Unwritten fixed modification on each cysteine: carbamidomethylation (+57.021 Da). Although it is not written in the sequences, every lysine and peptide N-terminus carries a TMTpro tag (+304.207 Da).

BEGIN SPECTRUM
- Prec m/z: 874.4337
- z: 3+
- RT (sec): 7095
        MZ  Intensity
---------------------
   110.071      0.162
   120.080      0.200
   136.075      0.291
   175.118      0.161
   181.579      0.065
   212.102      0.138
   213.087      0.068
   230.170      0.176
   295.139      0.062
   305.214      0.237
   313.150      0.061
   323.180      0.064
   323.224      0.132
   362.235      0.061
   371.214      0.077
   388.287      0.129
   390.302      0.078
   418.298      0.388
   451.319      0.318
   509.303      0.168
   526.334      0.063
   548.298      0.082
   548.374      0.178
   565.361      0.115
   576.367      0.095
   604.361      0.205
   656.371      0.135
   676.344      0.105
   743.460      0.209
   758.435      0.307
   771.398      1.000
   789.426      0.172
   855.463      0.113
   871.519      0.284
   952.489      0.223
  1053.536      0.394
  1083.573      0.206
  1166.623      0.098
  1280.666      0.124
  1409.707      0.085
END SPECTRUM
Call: GFFDPNTEENLTYLQLMER, probability 99%
Modified residues: only the fixed ones | Formula: C111[13C]7H178N26[15N]2O37S | Precursor mass error: -0.4 ppm | Intensity explained: 52% | Bonds covered: 12 of 18 | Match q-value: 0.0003 | Neutral mass: 2620.279 Da | Residues whose order the peaks leave open: P5-E8, Q15-E18
Explained peaks:
- 771.398: b4
- 1053.536: y8
- 136.075: imm. Y
- 305.214: cleaved tag
- 952.489: y7
- 120.080: imm. F
- 789.426: y6
- 509.303: b2
- 175.118: y1
- 212.102: int(PN)
- 656.371: b3
- 1280.666: y10
- 676.344: y5
- 1166.623: y9
- 1409.707: y11
- 213.087: int(DP)
- 295.139: int(PNT-H2O)
- 313.150: int(PNT)
- 362.235: b1

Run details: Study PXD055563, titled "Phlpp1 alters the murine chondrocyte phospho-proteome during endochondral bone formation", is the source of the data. Source organism: Mus musculus. Recorded for this sample: material: chondrocytes; extract: total protein (unenriched); fraction: 02. The digesting enzyme was trypsin. What were the spectra measured on? Orbitrap Fusion Lumos.